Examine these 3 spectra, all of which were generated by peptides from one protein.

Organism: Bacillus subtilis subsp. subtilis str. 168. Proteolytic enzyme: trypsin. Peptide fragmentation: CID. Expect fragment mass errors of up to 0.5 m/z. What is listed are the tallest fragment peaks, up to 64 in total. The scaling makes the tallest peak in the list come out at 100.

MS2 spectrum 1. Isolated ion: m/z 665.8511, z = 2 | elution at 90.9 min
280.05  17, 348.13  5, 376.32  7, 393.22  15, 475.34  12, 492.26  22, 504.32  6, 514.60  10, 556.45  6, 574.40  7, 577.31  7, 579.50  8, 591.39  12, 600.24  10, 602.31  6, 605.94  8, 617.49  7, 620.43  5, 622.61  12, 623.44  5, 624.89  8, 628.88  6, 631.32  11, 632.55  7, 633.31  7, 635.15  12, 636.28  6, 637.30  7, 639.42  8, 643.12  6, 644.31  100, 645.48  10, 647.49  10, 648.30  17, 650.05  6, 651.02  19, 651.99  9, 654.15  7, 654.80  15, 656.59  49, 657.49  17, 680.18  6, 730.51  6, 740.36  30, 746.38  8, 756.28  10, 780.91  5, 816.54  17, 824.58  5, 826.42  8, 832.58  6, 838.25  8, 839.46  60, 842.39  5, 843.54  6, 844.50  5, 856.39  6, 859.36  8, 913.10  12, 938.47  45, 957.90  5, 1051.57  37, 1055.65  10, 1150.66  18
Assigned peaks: 577.31 y5; 740.36 y6; 839.46 y7; 938.47 y8; 1051.57 y9; 1150.66 y10; 280.05 b2; 393.22 b3; 492.26 b4; 591.39 b5; 656.59 p-H2O(2+)
Sequence: [Carbamyl]-HVLVVYDDLSK
Confidence in the match: 0.85
Also possible: another sequence or form, probability 0.15

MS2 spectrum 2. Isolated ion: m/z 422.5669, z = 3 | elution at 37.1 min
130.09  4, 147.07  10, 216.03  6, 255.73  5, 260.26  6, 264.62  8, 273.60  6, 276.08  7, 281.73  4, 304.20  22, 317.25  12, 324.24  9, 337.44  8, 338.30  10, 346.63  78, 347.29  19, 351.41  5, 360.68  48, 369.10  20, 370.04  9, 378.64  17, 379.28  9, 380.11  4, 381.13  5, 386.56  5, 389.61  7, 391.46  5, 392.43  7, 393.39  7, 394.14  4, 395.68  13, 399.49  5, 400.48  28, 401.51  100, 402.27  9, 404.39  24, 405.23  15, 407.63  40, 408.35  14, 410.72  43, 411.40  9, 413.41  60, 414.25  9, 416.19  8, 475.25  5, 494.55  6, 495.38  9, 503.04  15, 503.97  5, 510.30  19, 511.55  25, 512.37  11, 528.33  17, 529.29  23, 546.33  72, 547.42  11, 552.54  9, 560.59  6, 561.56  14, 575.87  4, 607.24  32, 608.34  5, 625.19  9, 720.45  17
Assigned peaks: 147.07 y1; 260.26 y2; 317.25 y3; 546.33 y5; 273.60 y5(2+); 378.64 y7(2+); 561.56 y10(2+); 381.13 b3; 510.30 b4; 255.73 b4(2+); 607.24 b5; 304.20 b5(2+); 720.45 b6; 360.68 b6(2+); 475.25 b8(2+); 130.09 y1-NH3; 528.33 y5-H2O; 529.29 y5-NH3; 547.42 y5 isotope; 608.34 b5 isotope
Sequence: [Carbamidomethyl]-SVHEPLQTGIK
Confidence in the match: 0.85
Also possible: another sequence or form, probability 0.15

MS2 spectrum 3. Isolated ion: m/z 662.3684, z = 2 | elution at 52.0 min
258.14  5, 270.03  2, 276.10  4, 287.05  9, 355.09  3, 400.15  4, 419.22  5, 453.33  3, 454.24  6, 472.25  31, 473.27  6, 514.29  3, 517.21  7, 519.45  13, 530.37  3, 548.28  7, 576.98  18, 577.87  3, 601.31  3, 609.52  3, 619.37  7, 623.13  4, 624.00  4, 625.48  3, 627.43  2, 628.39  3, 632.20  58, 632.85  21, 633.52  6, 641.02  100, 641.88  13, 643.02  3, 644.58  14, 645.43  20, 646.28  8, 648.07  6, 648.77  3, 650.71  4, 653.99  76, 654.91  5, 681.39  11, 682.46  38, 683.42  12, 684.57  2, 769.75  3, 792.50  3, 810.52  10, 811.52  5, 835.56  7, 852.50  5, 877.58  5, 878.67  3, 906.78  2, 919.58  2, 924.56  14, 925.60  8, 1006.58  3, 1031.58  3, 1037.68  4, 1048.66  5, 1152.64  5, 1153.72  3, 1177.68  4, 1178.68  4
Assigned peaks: 276.10 y2; 472.25 y4; 682.46 y6; 810.52 y7; 924.56 y8; 1037.68 y9; 519.45 y9(2+); 1152.64 y10; 576.98 y10(2+); 287.05 b2; 400.15 b3; 514.29 b4; 852.50 b7; 1048.66 b9; 1177.68 b10; 258.14 y2-H2O; 792.50 y7-H2O; 270.03 b2-NH3; 1031.58 b9-NH3; 473.27 y4 isotope; 683.42 y6 isotope; 811.52 y7 isotope; 925.60 y8 isotope; 1153.72 y10 isotope
Sequence: [Carbamyl]-QDLNKPLPVEK
Confidence in the match: 0.90

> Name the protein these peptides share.
ATP synthase subunit alpha (atpA, P37808).

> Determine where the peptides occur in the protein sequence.
SVHEPLQTGIK (141-151), HVLVVYDDLSK (255-265), QDLNKPLPVEK (422-432).

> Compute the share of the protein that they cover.
That is 33 of 502 residues, so 7%.